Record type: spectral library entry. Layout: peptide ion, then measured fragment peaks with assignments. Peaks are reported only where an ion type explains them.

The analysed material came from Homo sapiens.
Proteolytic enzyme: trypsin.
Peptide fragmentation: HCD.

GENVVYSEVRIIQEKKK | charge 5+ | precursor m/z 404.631
129.103 39 y1-H2O
136.076 100 Imm-Y
147.113 6 y1
159.077 11 a2
187.072 20 b2
223.108 19 internal YS-CO
251.103 7 internal YS
257.198 9 y2-H2O
275.208 10 y2
301.115 40 b3
372.188 36 a4
400.183 34 b4
507.633 6 y12+++
507.966 7 y12+++ isotope
562.860 7 y9-NH3++
571.376 17 y9++
635.897 17 y10++
636.400 19 y10++ isotope
670.409 9 y11-H2O++
670.906 9 y11-NH3++
679.413 42 y11++
679.914 49 y11++ isotope
Reliability: very high

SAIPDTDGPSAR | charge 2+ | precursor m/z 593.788
131.081 6 a2
159.076 16 b2
175.119 3 y1
185.092 5 internal PS
213.087 16 internal PD
246.156 2 y2
272.160 18 b3
314.134 5 internal PDT
429.161 13 internal PDTD
430.237 4 y4
449.207 11 y9-H2O++
458.212 54 y9++
487.262 47 y5
514.753 8 y10++
602.288 10 y6
703.336 27 y7
800.352 2 y8-H2O
818.366 11 y8
897.411 2 y9-H2O
915.416 100 y9
Reliability: very high